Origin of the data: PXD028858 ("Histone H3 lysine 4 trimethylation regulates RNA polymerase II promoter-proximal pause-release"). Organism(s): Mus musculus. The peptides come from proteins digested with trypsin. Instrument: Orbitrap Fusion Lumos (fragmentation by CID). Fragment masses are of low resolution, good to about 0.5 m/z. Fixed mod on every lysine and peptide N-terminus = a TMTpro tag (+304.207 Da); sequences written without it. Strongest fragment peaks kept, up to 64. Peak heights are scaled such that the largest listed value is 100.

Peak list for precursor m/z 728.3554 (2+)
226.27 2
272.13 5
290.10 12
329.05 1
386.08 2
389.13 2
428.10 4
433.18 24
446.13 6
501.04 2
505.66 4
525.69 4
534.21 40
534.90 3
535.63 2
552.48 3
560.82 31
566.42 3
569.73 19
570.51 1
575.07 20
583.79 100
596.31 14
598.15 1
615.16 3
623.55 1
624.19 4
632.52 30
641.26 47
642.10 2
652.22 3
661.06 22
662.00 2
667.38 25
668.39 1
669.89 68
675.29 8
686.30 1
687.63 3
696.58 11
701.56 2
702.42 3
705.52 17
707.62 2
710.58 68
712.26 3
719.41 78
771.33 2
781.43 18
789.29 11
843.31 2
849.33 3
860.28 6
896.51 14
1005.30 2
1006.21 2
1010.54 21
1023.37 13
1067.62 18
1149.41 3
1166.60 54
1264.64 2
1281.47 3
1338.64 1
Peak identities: y3 (290.10), y4 (389.13), y5 (446.13), y7 (675.29), y8 (789.29), y9 (860.28), y10 (1023.37), b1 (433.18), b2 (596.31), b3 (667.38), b4 (781.43), b5 (896.51), b6 (1010.54), b7 (1067.62), b8 (1166.60), b9 (1281.47), b10 (1338.64), y3-18 (272.13), y5-18 (428.10), y8-18 (771.33), b8-17 (1149.41), p-18^2+ (719.41), b3 iso1 (668.39)
Proposed peptides:
1. QYANDNGVDGV (confidence 0.99)
Modified residues: only the fixed ones
Formula: C55[13C]7H95N15[15N]2O23
Bonds covered: 10 of 10
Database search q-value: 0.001
Source protein: Immunoglobulin G-binding protein G (spg, P06654)
Protein positions: 328-338
Termini: one end was not made by the enzyme
Residues the ladder does not order: none